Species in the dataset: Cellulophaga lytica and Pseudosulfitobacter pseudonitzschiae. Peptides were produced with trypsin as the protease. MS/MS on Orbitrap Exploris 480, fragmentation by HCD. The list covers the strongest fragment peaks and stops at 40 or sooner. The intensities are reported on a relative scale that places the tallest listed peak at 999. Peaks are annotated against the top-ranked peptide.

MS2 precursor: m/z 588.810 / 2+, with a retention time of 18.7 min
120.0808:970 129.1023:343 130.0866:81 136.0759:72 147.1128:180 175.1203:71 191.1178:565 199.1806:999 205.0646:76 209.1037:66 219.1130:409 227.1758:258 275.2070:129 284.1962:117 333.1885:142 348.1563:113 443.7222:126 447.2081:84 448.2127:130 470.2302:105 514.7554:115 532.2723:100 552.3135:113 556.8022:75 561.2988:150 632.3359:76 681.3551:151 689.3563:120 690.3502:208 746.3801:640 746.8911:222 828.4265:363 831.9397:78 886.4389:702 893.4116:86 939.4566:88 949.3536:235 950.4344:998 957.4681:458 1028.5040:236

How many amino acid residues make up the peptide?
Number of residues: 12.

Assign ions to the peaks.
y1 175.12
y3 333.19
y4 448.21
y5 561.30
y6 632.34
y7 689.36
y8 746.38
y9 893.41
y9(2+) 447.21
y10 950.43
b2 227.18
b3 284.20
y10-64 886.44
b7-64 552.31
a2 199.18
precursor-64(2+) 556.80

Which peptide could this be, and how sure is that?
IIGM(+15.99)GGALDSAR (confident)

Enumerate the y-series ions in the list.
y1, y3, y4, y5, y6, y7, y8, y9 and y10.